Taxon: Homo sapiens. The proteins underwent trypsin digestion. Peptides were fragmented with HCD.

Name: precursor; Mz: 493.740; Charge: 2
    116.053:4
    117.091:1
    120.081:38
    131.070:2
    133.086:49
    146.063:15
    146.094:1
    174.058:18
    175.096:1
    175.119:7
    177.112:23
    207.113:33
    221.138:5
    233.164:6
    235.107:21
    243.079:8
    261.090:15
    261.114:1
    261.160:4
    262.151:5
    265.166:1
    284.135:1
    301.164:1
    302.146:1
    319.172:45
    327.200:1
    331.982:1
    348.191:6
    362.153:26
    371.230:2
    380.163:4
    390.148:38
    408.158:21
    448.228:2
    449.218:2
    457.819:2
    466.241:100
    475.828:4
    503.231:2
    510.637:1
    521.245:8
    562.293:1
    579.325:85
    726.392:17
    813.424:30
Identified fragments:
m/z 175.119: y1
m/z 262.151: y2
m/z 319.172: y3
m/z 466.241: y4
m/z 579.325: y5
m/z 726.392: y6
m/z 813.424: y7
m/z 174.058: b1
m/z 261.090: b2
m/z 408.158: b3
m/z 521.245: b4
m/z 301.164: y3-H2O
m/z 302.146: y3-NH3
m/z 448.228: y4-H2O
m/z 449.218: y4-NH3
m/z 562.293: y5-NH3
m/z 243.079: b2-H2O
m/z 390.148: b3-H2O
m/z 503.231: b4-H2O
m/z 146.063: a1
m/z 380.163: a3
m/z 207.113: int. SF-CO
m/z 233.164: int. FL-CO
m/z 235.107: int. SF
m/z 261.160: int. FL
m/z 348.191: int. SFL
m/z 120.081: Imm-F
Match: [Acetyl]-MSFLFGSR
Confidence: almost certain
Modifications: acetylation on the N-terminus
Molecular formula: C45H67N11O12S
Bond coverage: 7 of 7
Observed mass: 985.465 Da